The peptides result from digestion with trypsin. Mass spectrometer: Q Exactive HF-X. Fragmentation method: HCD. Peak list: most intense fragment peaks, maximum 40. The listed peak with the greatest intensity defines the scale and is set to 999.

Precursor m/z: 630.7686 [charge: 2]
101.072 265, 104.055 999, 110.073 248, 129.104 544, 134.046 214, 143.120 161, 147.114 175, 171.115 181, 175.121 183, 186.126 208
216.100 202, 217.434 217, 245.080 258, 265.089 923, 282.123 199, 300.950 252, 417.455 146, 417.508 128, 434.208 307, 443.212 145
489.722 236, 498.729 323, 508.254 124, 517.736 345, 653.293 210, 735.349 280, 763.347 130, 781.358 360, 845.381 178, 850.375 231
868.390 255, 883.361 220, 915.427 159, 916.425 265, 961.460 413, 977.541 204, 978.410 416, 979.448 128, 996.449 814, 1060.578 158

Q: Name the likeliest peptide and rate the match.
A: IGETHDGASQMD (0.99)

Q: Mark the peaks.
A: immonium Q 101.072 | immonium M 104.055 | immonium H 110.073 | y1 134.046 | a2 143.120 | b2 171.115 | internal SQ 216.100 | y2 265.089 | b10-H2O(2+) 489.722 | b10(2+) 498.729 | b6 653.293 | b8-H2O 763.347 | b8 781.358 | b9-H2O 850.375 | b9 868.390 | b10 996.449

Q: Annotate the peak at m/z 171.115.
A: It is b2 at m/z 171.115: the first 2 residues (IG), charge 1+.

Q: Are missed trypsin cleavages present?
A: No.

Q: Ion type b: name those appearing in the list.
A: b2, b6, b8, b9 and b10.

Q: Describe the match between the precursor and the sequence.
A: m/z calculated: 630.7617. Resulting error: +11.0 ppm.